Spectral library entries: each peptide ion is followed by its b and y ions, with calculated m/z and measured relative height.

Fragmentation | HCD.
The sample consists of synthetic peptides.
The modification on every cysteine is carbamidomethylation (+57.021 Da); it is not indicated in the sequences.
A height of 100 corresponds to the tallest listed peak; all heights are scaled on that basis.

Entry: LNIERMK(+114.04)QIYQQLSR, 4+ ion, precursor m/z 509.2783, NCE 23
"175.119","7" = y(1)
"228.134","50" = b(2)
"252.150","5" = y(4) 2+
"262.151","38" = y(2)
"316.180","6" = y(5) 2+
"341.218","5" = b(3)
"375.235","70" = y(3)
"397.711","7" = y(6) 2+
"414.233","5" = b(9) 3+
"454.253","6" = y(7) 2+
"468.587","12" = b(10) 3+
"500.274","7" = b(7) 2+
"503.294","100" = y(4)
"511.273","36" = b(11) 3+
"518.283","5" = y(8) 2+
"553.959","14" = b(12) 3+
"564.303","19" = b(8) 2+
"565.298","27" = y(12) 3+
"602.993","100" = y(13) 3+
"620.845","30" = b(9) 2+
"631.352","59" = y(5)
"641.007","87" = y(14) 3+
"702.377","29" = b(10) 2+
"757.403","5" = b(6)
"766.406","29" = b(11) 2+
"794.416","17" = y(6)
"830.435","15" = b(12) 2+
"847.444","7" = y(12) 2+

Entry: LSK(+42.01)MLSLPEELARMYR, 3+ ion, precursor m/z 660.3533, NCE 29
"175.119","3" = y(1)
"201.123","7" = b(2)
"371.229","13" = b(3)
"469.747","4" = y(7) 2+
"502.269","7" = b(4)
"582.795","25" = y(9) 2+
"639.337","16" = y(10) 2+
"682.853","73" = y(11) 2+
"739.395","84" = y(12) 2+
"804.915","100" = y(13) 2+
"889.968","25" = y(14) 2+
"933.484","17" = y(15) 2+
"938.488","7" = y(7)

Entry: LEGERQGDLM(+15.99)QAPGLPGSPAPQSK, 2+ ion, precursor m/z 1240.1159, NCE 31
"234.145","10" = y(2)
"362.203","2" = y(3)
"459.256","98" = y(4)
"530.293","6" = y(5)
"585.299","4" = b(5)
"627.346","47" = y(6)
"713.358","4" = b(6)
"714.378","10" = y(7)
"771.400","4" = y(8)
"868.452","100" = y(9)
"885.406","33" = b(8)
"981.536","4" = y(10)
"998.490","6" = b(9)
"1026.021","4" = y(20) 2+
"1038.558","4" = y(11)
"1119.053","6" = y(22) 2+
"1135.611","49" = y(12)
"1145.526","6" = b(10)
"1206.648","8" = y(13)
"1273.584","6" = b(11)
"1344.621","27" = b(12)
"1594.826","6" = y(16)
"1611.780","29" = b(15)
"1852.886","6" = b(18)

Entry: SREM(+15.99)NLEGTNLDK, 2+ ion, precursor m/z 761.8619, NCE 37
"147.113","64" = y(1)
"262.140","100" = y(2)
"373.183","5" = b(3)
"374.176","7" = b(6) 2+
"375.224","35" = y(3)
"489.267","18" = y(4)
"520.218","5" = b(4)
"590.314","6" = y(5)
"631.296","3" = b(11) 2+
"634.261","21" = b(5)
"647.336","27" = y(6)
"747.345","27" = b(6)
"776.378","13" = y(7)
"876.388","42" = b(7)
"889.463","2" = y(8)
"933.409","22" = b(8)
"1003.505","3" = y(9)
"1034.457","20" = b(9)
"1148.500","38" = b(10)
"1261.584","3" = b(11)
"1376.611","9" = b(12)

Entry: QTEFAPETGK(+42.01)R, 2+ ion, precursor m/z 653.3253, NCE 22
"175.119","2" = y(1)
"230.114","9" = b(2)
"359.156","6" = b(3)
"365.198","10" = y(6) 2+
"400.717","4" = y(7) 2+
"474.251","2" = y(8) 2+
"503.294","4" = y(4)
"506.225","6" = b(4)
"577.262","17" = b(5)
"632.336","3" = y(5)
"729.389","100" = y(6)
"800.426","22" = y(7)
"947.495","14" = y(8)
"1076.537","10" = y(9)

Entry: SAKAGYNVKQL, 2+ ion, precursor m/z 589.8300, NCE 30
"132.102","15" = y(1)
"159.076","17" = b(2)
"260.160","73" = y(2)
"287.171","18" = b(3)
"358.208","60" = b(4)
"388.255","56" = y(3)
"415.230","15" = b(5)
"510.795","73" = y(9) 2+
"524.283","100" = b(10) 2+
"546.314","12" = y(10) 2+
"578.293","20" = b(6)
"601.367","9" = y(5)
"692.336","17" = b(7)
"764.430","13" = y(6)
"791.405","66" = b(8)
"821.452","37" = y(7)
"892.489","62" = y(8)
"919.500","86" = b(9)
"1020.584","12" = y(9)

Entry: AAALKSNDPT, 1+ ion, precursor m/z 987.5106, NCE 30
"143.081","5" = b(2)
"214.119","58" = b(3)
"217.118","9" = y(2)
"327.203","37" = b(4)
"332.145","2" = y(3)
"455.298","9" = b(5)
"542.330","21" = b(6)
"656.373","13" = b(7)
"661.315","25" = y(6)
"771.400","100" = b(8)
"774.399","8" = y(7)
"845.436","6" = y(8)
"868.452","2" = b(9)

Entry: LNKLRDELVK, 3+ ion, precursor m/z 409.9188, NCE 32
"147.113","100" = y(1)
"228.134","12" = b(2)
"246.181","33" = y(2)
"356.229","2" = b(3)
"359.265","7" = y(3)
"370.724","4" = b(6) 2+
"380.222","5" = y(6) 2+
"435.246","25" = b(7) 2+
"436.764","21" = y(7) 2+
"488.308","9" = y(4)
"491.788","10" = b(8) 2+
"500.811","53" = y(8) 2+
"541.322","9" = b(9) 2+
"557.833","99" = y(9) 2+
"603.335","3" = y(5)
"759.436","5" = y(6)
"869.484","53" = b(7)
"872.520","15" = y(7)
"982.568","12" = b(8)

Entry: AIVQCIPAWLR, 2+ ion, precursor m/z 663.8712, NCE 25
"175.119","5" = y(1)
"185.128","39" = b(2)
"284.197","17" = b(3)
"288.203","7" = y(2)
"321.690","4" = y(5) 2+
"412.255","8" = b(4)
"458.247","2" = y(7) 2+
"474.282","4" = y(3)
"522.276","21" = y(8) 2+
"545.319","3" = y(4)
"571.811","27" = y(9) 2+
"572.286","5" = b(5)
"628.353","2" = y(10) 2+
"642.372","100" = y(5)
"685.370","8" = b(6)
"755.456","24" = y(6)
"915.487","59" = y(7)
"1043.546","36" = y(8)
"1142.614","15" = y(9)

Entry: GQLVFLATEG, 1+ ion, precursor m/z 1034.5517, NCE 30
"186.087","49" = b(2)
"205.082","5" = y(2)
"299.171","100" = b(3)
"306.130","14" = y(3)
"377.167","4" = y(4)
"398.240","30" = b(4)
"490.251","4" = y(5)
"545.308","23" = b(5)
"637.319","3" = y(6)
"658.392","11" = b(6)
"729.429","6" = b(7)
"830.477","3" = b(8)

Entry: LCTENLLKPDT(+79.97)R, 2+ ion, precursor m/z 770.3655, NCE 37
"175.119","80" = y(1)
"274.122","100" = b(2)
"375.170","22" = b(3)
"504.212","15" = b(4)
"568.213","55" = y(4)
"618.255","50" = b(5)
"696.308","23" = y(5)
"731.339","45" = b(6)
"809.392","17" = y(6)